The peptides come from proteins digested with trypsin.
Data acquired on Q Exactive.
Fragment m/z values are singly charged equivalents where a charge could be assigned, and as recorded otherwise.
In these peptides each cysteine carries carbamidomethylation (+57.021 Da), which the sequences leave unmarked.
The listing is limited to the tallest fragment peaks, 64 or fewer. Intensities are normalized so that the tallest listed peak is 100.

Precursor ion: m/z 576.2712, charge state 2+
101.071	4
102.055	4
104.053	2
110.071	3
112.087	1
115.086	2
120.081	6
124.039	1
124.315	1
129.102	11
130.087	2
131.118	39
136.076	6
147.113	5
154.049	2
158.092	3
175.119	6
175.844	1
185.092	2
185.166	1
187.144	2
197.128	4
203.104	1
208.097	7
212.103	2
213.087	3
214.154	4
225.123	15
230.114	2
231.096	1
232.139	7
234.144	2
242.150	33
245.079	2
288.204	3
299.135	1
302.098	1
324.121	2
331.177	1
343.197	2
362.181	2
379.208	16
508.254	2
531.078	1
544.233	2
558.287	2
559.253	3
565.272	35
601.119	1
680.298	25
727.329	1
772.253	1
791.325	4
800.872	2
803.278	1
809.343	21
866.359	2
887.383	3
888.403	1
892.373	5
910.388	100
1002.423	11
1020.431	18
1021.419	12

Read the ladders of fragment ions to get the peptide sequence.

Precursor record: m/z 576.2712 | charge 2+ | neutral mass 1150.528 Da.

y series, reading in from the C-terminus, initial value water plus a proton (19.018):
y1 175.119: +156.101 = R
y2 232.139: +57.020 = G
y3 379.208: +147.069 = F
y4 508.254: +129.046 = E
y5 565.272: +57.018 = G
y6 680.298: +115.026 = a mass that would fit D
y7 809.343: +129.045 = E
y8 910.388: +101.045 = T
Beyond the last y ion, up to the whole peptide (MH+): 241.15 = possibly L/I + Q

Starting from a proton (1.007), the b series reads from the N-terminus:
b2 242.150: +241.143 = possibly L/I + Q
b3 343.197: +101.047 = T

Sequence with mass gaps: <241.143>TE<115.026>GEFGR.

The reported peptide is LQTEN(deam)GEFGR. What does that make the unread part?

241.143 = LQ (calculated 241.143)
115.026 = N(deam) (calculated 115.027)
Total: 1150.525 Da calculated, 1150.528 Da from the precursor.

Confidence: 99%
Fragment ions:
y8+ 910.388
y5+ 565.272
b2+ 242.150
y6+ 680.298
y7+ 809.343
y9-H2O+ 1020.431
y3+ 379.208
b2-NH3+ 225.123
y9-NH3+ 1021.419
y2+ 232.139
immonium F 120.081
y1+ 175.119
y8-H2O+ 892.373
immonium E 102.055
a2+ 214.154
immonium Q 101.071
y7-H2O+ 791.325
int TE-H2O 213.087
y1-NH3+ 158.092
y3-NH3+ 362.181
int QT 230.114
b3+ 343.197
y4+ 508.254
int QT-H2O 212.103
int TE-CO 203.104
immonium R-NH3 112.087
int EN(deam)G 302.098
int TE 231.096